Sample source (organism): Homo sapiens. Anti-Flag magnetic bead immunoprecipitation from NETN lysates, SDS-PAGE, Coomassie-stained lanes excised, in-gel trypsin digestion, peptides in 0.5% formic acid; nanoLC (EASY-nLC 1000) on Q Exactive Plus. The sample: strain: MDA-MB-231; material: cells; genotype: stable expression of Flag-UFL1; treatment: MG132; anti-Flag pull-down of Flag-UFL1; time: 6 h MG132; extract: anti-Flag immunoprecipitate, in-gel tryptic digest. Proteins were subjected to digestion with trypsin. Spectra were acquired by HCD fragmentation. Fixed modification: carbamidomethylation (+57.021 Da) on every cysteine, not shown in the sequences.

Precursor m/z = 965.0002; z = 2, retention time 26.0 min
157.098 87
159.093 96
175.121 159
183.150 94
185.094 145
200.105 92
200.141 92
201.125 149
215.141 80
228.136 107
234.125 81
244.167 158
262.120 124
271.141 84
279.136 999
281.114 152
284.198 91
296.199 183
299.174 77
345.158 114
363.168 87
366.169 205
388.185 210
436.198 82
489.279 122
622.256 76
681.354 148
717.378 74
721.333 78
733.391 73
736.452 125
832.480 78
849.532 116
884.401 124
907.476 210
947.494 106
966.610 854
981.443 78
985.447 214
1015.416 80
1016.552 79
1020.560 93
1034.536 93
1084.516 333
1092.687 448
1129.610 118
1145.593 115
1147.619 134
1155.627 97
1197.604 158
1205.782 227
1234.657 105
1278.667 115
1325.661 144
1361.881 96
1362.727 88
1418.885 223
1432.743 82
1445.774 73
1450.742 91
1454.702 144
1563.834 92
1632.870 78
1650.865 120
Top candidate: NIAPHTVVDSIMTALSPY
ID confidence: 0.99
Error: +7.5 ppm
Share of listed intensity explained: 28%
Bonds covered: 10 of 17
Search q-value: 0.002
Protein: RNA-binding protein 5 (RBM5, P52756)
Species: Homo sapiens
Peak labels:
m/z 200.14: a2
m/z 228.14: b2
m/z 279.14: y2
m/z 299.17: b3
m/z 366.17: y3
m/z 681.35: b13-H2O^2+
m/z 832.48: b8
m/z 947.49: b9
m/z 1034.54: b10
m/z 1129.61: b11-H2O
m/z 1147.62: b11
m/z 1278.67: b12
m/z 1432.74: b14-H2O
m/z 1450.74: b14
m/z 1563.83: b15
m/z 1650.87: b16